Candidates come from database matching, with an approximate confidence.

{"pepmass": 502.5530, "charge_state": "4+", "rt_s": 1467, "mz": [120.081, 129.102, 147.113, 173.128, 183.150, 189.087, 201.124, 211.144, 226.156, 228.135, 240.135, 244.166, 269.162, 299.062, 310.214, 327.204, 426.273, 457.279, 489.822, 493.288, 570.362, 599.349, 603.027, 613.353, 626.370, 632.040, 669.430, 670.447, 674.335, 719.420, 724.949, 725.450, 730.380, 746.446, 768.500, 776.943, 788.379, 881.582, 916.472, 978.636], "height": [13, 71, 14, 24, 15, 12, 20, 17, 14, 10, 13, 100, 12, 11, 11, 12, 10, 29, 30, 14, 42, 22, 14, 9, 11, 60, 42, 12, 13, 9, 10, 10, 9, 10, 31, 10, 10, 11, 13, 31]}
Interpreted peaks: 147.113: y1 | 244.166: y2 | 457.279: y4 | 570.362: y5 | 669.430: y6 | 768.500: y7 | 881.582: y8 | 978.636: y9 | 489.822: y9++ | 724.949: y13++ | 603.027: y16+++ | 632.040: y17+++ | 201.124: b2 | 719.420: b13++ | 129.102: y1-H2O | 226.156: y2-H2O | 173.128: a2 | 183.150: int. PL-CO | 189.087: int. ST | 211.144: int. PL | 228.135: int. IN | 310.214: int. PLV | 327.204: int. VIN | 426.273: int. VVIN | 725.450: y13++ isotope
Rank 1: ISTEKEVNKPLVVINVPK (confidence 99%)
Modifications: none | Elemental formula: C91H159N23O27 | Explained intensity: 78% | Bonds covered: 11 of 17 | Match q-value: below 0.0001 | Protein match: Deacetylase PdaC domain-containing protein (Celly_1064, F0RET8) | Species: Cellulophaga lytica | Measured neutral mass: 2006.183 Da | Order taken from the database: T3-K5, E6-K9, N15-V16

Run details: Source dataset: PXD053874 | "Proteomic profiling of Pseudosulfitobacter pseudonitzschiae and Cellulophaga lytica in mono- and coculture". Species in the dataset: Cellulophaga lytica and Pseudosulfitobacter pseudonitzschiae. Experimental condition: material: cells from agar colonies; medium: RMAR agar (1.2% agar). Proteolytic enzyme: trypsin. Spectra from Orbitrap Exploris 480, fragmentation method HCD.